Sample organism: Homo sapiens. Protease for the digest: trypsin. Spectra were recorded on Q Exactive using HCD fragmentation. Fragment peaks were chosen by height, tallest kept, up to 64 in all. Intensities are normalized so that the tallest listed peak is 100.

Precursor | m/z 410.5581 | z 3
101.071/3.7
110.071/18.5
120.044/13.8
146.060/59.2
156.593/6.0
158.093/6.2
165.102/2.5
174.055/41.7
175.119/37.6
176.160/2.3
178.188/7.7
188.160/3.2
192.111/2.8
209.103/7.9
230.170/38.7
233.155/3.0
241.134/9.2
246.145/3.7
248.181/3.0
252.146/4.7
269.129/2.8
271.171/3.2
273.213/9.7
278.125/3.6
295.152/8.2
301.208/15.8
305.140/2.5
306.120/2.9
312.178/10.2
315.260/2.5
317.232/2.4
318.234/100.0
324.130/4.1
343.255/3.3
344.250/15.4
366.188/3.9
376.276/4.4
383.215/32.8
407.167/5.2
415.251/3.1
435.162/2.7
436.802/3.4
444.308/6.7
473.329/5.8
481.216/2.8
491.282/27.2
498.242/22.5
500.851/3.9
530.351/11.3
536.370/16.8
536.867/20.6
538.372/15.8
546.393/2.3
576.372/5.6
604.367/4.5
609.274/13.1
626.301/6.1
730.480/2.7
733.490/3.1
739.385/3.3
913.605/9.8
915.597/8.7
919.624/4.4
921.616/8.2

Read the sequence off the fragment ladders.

For precursor m/z 410.5581 and charge 3+: neutral mass 1228.652 Da.

The y-ion series, read from the C-terminus, with a start of 19.018 (water plus a proton):
y1 175.119: +156.101 = R
y2 312.178: +137.059 = H
y3 383.215: +71.037 = A
y4 498.242: +115.027 = D
y5 626.301: +128.059 = Q
y6 739.385: +113.084 = L/I
Last y ion to MH+: 490.27 = tentatively F + N, after taking off the terminal +229.16, order unknown

b ions read from the N-terminal end; the starting point is a proton (1.007):
b1 301.208: +300.201 = A with the terminal +229.16
b2 491.282: +190.074 = W(+3.99)
b3 604.367: +113.085 = L/I

The matched sequence, [+229.1629]-AW[+3.9949]LQDAHR, has a theoretical mass of 1228.652 Da. Telling L from I takes more than these masses.

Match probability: 90%
Fragment assignments:
  175.119 y1
  312.178 y2
  156.593 y2(2+)
  383.215 y3
  192.111 y3(2+)
  498.242 y4
  626.301 y5
  739.385 y6
  301.208 b1
  491.282 b2
  604.367 b3
  158.093 y1-17
  295.152 y2-17
  366.188 y3-17
  481.216 y4-17
  609.274 y5-17
  305.140 y5-17(2+)
  273.213 a1
  576.372 a3
  324.130 int. DAH
  101.071 imm(Q)
  110.071 imm(H)
  230.170 whole tag